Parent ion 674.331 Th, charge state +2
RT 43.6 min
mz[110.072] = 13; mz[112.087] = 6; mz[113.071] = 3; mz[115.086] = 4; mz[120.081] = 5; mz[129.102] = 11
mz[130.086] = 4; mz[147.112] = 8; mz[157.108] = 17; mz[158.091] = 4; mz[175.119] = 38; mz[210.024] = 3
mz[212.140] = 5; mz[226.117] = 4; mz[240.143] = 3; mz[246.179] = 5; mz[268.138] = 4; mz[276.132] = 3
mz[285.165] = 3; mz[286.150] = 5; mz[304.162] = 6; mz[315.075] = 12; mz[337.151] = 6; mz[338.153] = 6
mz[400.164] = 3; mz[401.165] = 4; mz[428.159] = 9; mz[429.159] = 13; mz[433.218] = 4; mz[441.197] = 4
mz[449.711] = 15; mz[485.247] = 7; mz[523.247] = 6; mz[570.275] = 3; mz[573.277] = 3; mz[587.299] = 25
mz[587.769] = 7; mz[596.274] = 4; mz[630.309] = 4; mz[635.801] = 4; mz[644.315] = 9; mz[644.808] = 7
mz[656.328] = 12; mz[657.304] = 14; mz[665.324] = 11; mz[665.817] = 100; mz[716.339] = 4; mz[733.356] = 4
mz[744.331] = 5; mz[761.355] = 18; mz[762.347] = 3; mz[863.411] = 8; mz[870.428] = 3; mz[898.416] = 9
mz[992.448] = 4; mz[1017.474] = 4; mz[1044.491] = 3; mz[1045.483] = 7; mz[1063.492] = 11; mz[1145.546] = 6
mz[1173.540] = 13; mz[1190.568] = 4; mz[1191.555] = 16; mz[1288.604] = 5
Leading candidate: RQAEFEHFQR
ID confidence: 0.99
Other candidates: -
Bond coverage: 9 of 9
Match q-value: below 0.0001
Protein match: Beta-1,4 N-acetylgalactosaminyltransferase 2 (B4galnt2, Q09199)
Protein's organism: Mus musculus
Precursor neutral mass: 1346.647 Da
Order not fixed by the main ion series: none
Ion assignments:
* 110.072 = Imm-H
* 112.087 = Imm-R-NH3
* 120.081 = Imm-F
* 157.108 = y1-H2O
* 158.091 = y1-NH3
* 175.119 = y1
* 268.138 = b2-NH3
* 276.132 = internal FQ
* 285.165 = b2
* 286.150 = y2-NH3
* 433.218 = y3-NH3
* 441.197 = b7-NH3++
* 449.711 = b7++
* 485.247 = b4
* 523.247 = b8++
* 570.275 = y4-NH3
* 587.299 = y4
* 587.769 = y9-NH3++
* 596.274 = y9++
* 665.324 = parent-H2O++
* 665.817 = parent-NH3++
* 716.339 = y5
* 733.356 = a6
* 744.331 = b6-NH3
* 761.355 = b6
* 863.411 = y6
* 898.416 = b7
* 992.448 = y7
* 1045.483 = b8
* 1063.492 = y8
* 1145.546 = a9
* 1173.540 = b9
* 1191.555 = y9

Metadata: In terms of species, the sample is from Mus musculus. Experimental condition: genotype: wild type; material: intestine; extract: integral membrane fraction (carbonate-extracted); time: adult. Proteolysis: trypsin.